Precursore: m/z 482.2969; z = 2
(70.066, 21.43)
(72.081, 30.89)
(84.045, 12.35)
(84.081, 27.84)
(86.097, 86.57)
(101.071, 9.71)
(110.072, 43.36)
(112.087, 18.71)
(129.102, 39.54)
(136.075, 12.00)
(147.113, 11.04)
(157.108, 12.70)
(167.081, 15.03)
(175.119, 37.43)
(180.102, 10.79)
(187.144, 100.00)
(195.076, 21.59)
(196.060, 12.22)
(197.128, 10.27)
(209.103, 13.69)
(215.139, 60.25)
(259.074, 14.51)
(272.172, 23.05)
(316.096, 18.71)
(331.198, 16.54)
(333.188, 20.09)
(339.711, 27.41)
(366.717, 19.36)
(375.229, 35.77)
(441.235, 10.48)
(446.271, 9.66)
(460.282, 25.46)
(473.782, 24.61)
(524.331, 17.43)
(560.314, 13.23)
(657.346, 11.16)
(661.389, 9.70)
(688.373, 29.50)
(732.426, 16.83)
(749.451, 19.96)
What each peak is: imm(P) 70.07 | imm(L/I) 86.10 | imm(H) 110.07 | imm(R-NH3) 112.09 | y1-H2O 157.11 | y1 175.12 | a2 187.14 | b2-H2O 197.13 | internal AH 209.10 | b2 215.14 | y2 272.17 | y5-NH3++ 331.20 | y5++ 339.71 | y6-NH3++ 366.72 | y6++ 375.23 | precursor-NH3++ 473.78 | y4-NH3 524.33 | y5-NH3 661.39 | y6-NH3 732.43 | y6 749.45
First choice: TIAHLRPR
Confidence: secure, 99%
Modified residues: none
Chemical formula: C42H74N16O10
Matched intensity: 63%
Cleavages seen: 4 of 7
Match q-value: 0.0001
Measured neutral mass: 962.579 Da

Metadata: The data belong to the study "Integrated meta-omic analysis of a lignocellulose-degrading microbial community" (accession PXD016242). Conditions of this sample: organism: SEM1b microbial consortium (Ruminiclostridium thermocellum, Coprothermobacter proteolyticus, Methanothermobacter thermautotrophicus and others); material: cells from culture; medium: spruce cellulose medium; time: 23 h. Digestion: trypsin. Fragmentation: HCD; instrument: Q Exactive.